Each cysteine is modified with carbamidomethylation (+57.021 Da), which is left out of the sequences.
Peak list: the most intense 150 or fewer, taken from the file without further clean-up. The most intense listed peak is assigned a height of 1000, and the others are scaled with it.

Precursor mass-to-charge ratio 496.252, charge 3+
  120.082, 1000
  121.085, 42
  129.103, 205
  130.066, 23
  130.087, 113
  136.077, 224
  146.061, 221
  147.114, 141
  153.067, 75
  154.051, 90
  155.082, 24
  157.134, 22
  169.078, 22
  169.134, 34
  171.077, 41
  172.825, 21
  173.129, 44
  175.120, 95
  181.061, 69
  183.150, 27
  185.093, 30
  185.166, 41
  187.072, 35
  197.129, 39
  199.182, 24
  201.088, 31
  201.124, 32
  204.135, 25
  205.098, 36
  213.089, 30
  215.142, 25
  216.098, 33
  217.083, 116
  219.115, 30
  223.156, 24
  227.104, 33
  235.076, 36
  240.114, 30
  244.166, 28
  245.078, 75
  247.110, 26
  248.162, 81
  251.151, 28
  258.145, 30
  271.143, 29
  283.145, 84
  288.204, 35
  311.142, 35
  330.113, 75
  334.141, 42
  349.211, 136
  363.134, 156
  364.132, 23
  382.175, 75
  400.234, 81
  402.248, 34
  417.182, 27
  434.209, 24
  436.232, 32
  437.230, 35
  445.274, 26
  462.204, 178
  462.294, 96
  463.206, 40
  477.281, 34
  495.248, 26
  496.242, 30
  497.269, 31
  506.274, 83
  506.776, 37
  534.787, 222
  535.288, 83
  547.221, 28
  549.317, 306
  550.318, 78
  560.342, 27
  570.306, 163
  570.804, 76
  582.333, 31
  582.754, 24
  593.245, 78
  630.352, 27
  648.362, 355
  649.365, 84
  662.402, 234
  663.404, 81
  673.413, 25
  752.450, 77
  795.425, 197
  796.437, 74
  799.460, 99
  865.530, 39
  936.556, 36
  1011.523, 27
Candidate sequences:
- TNM[Oxidation]VMVFGEITTK (confidence 0.98)
Explained intensity: 41%
Neutral mass: 1485.734 Da
Order not fixed by the main ion series: T1-N2, G8-E9
Peak identities: 120.08 = imm F; 648.36 = y6; 129.10 = y1-H2O; 795.43 = y7; 462.20 = b4; 363.13 = b3; 147.11 = y1; 349.21 = y3; 130.09 = y1-NH3; 462.29 = y4; 649.37 = y6 iso1; 248.16 = y2; 593.25 = b5; 334.14 = internal FGE; 121.09 = imm F iso1; 463.21 = b4 iso1; 216.10 = b2; 630.35 = y6-H2O; 445.27 = y4-NH3; 434.21 = a4

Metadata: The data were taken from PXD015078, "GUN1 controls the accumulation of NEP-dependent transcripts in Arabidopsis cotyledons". The sample derives from Arabidopsis thaliana. Sample details: strain: Col-0; genotype: wild type; material: seedlings (cotyledons); treatment: lincomycin; time: 6 days after sowing; extract: soluble protein fraction. The protease used was trypsin. Instrument for these spectra: Q Exactive.